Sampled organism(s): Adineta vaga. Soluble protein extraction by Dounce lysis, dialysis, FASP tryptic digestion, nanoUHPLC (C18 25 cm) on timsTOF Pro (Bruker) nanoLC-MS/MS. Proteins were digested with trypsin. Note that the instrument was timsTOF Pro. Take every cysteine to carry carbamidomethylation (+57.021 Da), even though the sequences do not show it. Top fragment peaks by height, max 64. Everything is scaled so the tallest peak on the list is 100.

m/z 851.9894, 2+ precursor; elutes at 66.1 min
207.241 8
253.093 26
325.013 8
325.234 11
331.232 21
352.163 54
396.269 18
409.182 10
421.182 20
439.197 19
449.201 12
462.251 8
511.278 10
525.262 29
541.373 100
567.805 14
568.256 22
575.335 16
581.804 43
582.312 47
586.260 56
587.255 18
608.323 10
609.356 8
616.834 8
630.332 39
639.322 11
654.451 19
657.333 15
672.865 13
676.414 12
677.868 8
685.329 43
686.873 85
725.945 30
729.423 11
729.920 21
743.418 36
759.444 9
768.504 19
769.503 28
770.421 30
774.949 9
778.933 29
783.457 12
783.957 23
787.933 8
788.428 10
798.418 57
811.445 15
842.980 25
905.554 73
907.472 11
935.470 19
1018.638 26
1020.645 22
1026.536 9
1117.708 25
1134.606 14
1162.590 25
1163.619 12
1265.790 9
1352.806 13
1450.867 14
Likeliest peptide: HDVSFVIHNLPIIAK, probability 0.99
Modifications: none | Molecular formula: C80H127N21O20 | Calculated mass: 1701.9566 Da | Precursor mass error: +4.5 ppm | Share of listed intensity explained: 72% | Cleavages seen: 14 of 14 | Precursor neutral mass: 1701.964 Da
Peak labels:
207.241 8 n/a
253.093 26 b2
325.013 8 n/a
325.234 11 n/a
331.232 21 y3
352.163 54 b3
396.269 18 n/a
409.182 10 n/a
421.182 20 b4-H2O
439.197 19 b4
449.201 12 internal-DVSF
462.251 8 n/a
511.278 10 n/a
525.262 29 b9++
541.373 100 y5
567.805 14 n/a
568.256 22 b5-H2O
575.335 16 n/a
581.804 43 b10++
582.312 47 n/a
586.260 56 b5
587.255 18 n/a
608.323 10 n/a
609.356 8 n/a
616.834 8 n/a
630.332 39 b11++
639.322 11 n/a
654.451 19 y6
657.333 15 a6
672.865 13 n/a
676.414 12 y12++
677.868 8 b12-H2O++
685.329 43 b6
686.873 85 b12++
725.945 30 y13++
729.423 11 n/a
729.920 21 n/a
743.418 36 b13++
759.444 9 n/a
768.504 19 y7
769.503 28 n/a
770.421 30 b14-NH3++
774.949 9 y14-NH3++
778.933 29 b14++
783.457 12 y14++
783.957 23 n/a
787.933 8 n/a
788.428 10 n/a
798.418 57 b7
811.445 15 n/a
842.980 25 precursor-H2O++
905.554 73 y8
907.472 11 n/a
935.470 19 b8
1018.638 26 y9
1020.645 22 n/a
1026.536 9 n/a
1117.708 25 y10
1134.606 14 a10
1162.590 25 b10
1163.619 12 n/a
1265.790 9 n/a
1352.806 13 n/a
1450.867 14 y13